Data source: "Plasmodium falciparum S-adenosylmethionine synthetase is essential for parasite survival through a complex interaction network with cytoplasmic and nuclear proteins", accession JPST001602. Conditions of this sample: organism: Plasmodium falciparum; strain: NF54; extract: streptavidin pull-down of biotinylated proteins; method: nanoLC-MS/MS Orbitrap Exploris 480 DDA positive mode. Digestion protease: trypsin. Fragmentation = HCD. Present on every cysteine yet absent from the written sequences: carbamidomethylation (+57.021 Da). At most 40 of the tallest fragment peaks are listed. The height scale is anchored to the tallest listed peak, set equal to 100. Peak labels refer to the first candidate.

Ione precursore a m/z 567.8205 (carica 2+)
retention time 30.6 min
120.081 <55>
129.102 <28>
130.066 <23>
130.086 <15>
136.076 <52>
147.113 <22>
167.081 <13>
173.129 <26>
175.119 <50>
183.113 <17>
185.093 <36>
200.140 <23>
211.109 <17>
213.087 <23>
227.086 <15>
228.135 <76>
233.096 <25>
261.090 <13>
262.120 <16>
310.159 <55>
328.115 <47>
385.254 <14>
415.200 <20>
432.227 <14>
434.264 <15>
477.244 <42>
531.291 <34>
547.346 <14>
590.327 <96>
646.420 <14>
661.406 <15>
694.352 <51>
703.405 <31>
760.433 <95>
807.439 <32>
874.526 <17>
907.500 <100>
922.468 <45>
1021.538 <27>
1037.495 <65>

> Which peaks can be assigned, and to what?
907.500 -> y_8, 590.327 -> y_5, 760.433 -> y_7, 228.135 -> b_2, 120.081 -> imm. F, 175.119 -> y_1, 477.244 -> y_4, 703.405 -> y_6, 1021.538 -> y_9, 200.140 -> a_2, 415.200 -> b_4-NH3, 211.109 -> b_2-NH3, 262.120 -> int. NF, 432.227 -> b_4

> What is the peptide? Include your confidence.
INFGIISSQR 0.99